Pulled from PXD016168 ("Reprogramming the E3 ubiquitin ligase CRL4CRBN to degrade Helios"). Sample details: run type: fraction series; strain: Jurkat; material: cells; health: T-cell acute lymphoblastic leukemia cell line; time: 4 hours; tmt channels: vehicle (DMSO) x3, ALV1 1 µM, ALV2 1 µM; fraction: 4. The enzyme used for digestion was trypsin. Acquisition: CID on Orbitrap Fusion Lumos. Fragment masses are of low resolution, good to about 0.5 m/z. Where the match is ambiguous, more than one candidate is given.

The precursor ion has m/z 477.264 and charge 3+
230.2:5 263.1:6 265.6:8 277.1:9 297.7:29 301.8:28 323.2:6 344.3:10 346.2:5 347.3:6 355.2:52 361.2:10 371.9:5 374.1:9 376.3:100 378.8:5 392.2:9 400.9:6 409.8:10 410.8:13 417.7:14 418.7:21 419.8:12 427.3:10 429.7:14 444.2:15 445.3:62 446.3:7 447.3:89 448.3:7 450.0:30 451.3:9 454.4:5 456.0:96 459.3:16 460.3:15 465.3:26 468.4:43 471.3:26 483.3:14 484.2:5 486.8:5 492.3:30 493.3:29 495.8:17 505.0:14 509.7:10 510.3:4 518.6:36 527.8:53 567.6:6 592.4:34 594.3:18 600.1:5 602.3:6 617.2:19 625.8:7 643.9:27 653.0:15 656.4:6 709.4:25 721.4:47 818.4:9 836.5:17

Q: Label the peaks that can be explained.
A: y(1) (376.3), y(2) (447.3), b(2) (445.3), b(7)^2 (527.8), y(4)^2 (355.2), b(4) (721.4), b(3) (592.4), b(6)^2 (492.3), y(3)^2 (297.7), precursor-18^3 (471.3), y(4) (709.4), b(5)^2 (418.7), y(3) (594.3), b(5) (836.5), b(6)-18^2 (483.3), b(5)-18^2 (409.8), b(4)^2 (361.2), b(5)-18 (818.4), b(2) M+1 (446.3), y(2) M+1 (448.3), y(4)-18^2 (346.2)

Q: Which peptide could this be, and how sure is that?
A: SK(+229.16)FEDM(+15.99)AK(+229.16)
Match probability: 99%

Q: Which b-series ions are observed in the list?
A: b2, b3, b4, b5, b6 and b7.